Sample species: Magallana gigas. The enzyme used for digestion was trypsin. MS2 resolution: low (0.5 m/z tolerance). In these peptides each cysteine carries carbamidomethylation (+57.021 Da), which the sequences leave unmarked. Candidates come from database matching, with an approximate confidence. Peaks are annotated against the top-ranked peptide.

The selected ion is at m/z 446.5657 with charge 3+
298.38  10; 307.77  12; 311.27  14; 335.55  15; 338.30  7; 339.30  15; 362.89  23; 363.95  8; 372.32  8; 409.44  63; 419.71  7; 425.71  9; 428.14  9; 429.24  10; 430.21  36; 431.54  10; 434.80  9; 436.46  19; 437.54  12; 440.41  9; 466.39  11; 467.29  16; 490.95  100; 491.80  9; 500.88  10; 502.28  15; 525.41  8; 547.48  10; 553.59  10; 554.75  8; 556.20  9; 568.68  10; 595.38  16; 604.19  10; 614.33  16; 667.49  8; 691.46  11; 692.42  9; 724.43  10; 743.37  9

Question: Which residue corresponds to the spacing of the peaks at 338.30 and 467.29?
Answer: Subtraction gives 128.99, which matches the residue mass of glutamate (E) (129.04).

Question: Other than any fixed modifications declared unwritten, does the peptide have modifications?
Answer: No modifications to list.

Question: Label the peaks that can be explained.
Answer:
m/z 338.30: y2 +YR
m/z 467.29: y3 +E
m/z 614.33: y4 +F
m/z 743.37: y5 +E
m/z 372.32: y5^2
m/z 466.39: b4
m/z 595.38: b5 +E
m/z 298.38: b5^2
m/z 724.43: b6 +E
m/z 362.89: b6^2
m/z 436.46: b7^2 +F
m/z 500.88: b8^2 +E

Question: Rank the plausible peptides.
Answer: RVPLEEFEYR
Estimated confidence: 99%

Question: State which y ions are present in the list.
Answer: y2, y3, y4 and y5.

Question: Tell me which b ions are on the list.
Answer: b4, b5, b6, b7 and b8.